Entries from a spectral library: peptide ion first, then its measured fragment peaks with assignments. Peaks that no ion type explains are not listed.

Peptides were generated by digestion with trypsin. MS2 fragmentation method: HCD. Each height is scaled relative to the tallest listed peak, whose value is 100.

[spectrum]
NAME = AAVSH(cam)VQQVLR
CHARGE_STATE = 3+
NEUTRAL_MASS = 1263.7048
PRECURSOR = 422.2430
mass  int  Annotation
101.071  80  immonium Q
110.072  100  immonium H
112.087  24  immonium R-17
115.087  81  a2
143.081  28  b2
158.092  22  y1-17
175.119  99  y1
258.144  22  int. AVS
288.202  18  y2
329.184  11  b4
381.188  18  int. VSH(cam)
387.270  8  y3
468.772  23  y7^2+
512.289  22  y8^2+
515.328  15  y4
561.823  11  y9^2+
626.361  8  y5-17
643.390  49  y5
725.428  13  y6-17
742.458  63  y6
Reliability: 90%

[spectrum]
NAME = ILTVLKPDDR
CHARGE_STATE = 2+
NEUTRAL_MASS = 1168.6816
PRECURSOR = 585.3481
mass  int  Annotation
84.081  21  immonium K-17
86.097  100  immonium L/I
88.040  1  immonium D
112.087  4  immonium R-17
157.109  1  y1-18
158.092  4  y1-17
173.128  18  int. TV-28
175.119  36  y1
183.113  3  int. TV-18
185.092  2  int. PD-28
185.165  2  int. VL-28
187.144  3  int. LT-28
197.128  4  int. LT-18
199.180  28  a2
201.123  11  int. TV
213.087  2  int. PD
213.158  1  int. VL
215.139  5  int. LT
226.154  1  int. KP
227.175  18  b2
242.186  7  int. LK
273.119  4  y2-17
290.145  41  y2
296.196  6  int. LTV-18
310.212  11  b3-18
314.206  3  int. LTV
315.662  1  y5^2+
328.113  2  int. PDD
328.223  6  b3
388.147  2  y3-17
405.173  2  y3
409.279  2  b4-18
485.198  5  y4-17
502.225  18  y4
613.292  1  y5-17
630.321  8  y5
726.378  1  y6-17
743.405  11  y6
842.474  5  y7
943.520  9  y8
1056.602  1  y9
Reliability: 99%